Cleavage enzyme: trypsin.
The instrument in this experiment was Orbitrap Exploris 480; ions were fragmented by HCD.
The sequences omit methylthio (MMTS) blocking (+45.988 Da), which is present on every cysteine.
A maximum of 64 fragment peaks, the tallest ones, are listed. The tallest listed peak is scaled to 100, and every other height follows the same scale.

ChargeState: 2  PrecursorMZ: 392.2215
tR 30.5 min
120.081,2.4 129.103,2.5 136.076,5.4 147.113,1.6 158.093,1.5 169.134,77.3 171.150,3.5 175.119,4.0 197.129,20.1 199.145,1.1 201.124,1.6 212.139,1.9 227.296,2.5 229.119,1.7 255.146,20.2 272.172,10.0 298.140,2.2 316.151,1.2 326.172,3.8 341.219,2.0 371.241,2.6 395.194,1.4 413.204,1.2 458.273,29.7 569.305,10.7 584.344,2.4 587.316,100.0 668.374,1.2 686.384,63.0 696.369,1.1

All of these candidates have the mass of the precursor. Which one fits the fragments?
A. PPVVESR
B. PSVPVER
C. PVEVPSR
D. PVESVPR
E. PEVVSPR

PVESVPR (D).

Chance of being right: 0.99
Marked peaks:
587.316 y5
169.134 a2
686.384 y6
458.273 y4
255.146 y2-NH3
197.129 b2
569.305 y5-H2O
272.172 y2
175.119 y1
326.172 b3
371.241 y3
298.140 internal-VES-H2O
229.119 internal-VE
201.124 internal-VE-CO
158.093 y1-NH3
395.194 b4-H2O
413.204 b4
668.374 y6-H2O
316.151 internal-VES